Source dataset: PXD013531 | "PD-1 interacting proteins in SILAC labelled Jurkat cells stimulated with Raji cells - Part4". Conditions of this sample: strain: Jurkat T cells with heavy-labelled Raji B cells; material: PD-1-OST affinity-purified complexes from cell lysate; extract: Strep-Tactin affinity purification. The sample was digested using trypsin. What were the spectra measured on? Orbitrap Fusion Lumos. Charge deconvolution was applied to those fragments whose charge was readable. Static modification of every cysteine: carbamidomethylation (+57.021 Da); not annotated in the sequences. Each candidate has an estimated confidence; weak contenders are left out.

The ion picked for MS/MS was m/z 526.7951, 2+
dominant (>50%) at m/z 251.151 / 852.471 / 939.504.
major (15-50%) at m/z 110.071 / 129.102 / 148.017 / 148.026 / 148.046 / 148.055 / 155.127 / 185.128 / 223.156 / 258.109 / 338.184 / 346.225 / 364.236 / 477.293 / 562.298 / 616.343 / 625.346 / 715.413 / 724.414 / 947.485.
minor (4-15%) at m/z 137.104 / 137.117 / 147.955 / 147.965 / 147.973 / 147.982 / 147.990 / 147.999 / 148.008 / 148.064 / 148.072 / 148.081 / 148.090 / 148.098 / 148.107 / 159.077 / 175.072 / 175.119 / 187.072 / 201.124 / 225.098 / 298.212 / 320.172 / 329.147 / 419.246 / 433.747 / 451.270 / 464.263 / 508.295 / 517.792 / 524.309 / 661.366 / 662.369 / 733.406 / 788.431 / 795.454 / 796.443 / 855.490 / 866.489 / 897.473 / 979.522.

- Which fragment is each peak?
  155.127 y1
616.343 y6
715.413 y7
852.471 y8
939.504 y9
201.124 b2
338.184 b3
137.117 y1-H2O
320.172 b3-H2O
419.246 b4-H2O
517.792 parent-H2O 2+
110.071 imm H

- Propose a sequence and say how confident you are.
  ISHVSTSSVK[Label:13C(6)15N(2)] (0.99)

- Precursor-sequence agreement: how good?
  +0.3 ppm, based on a calculated m/z of 526.7949.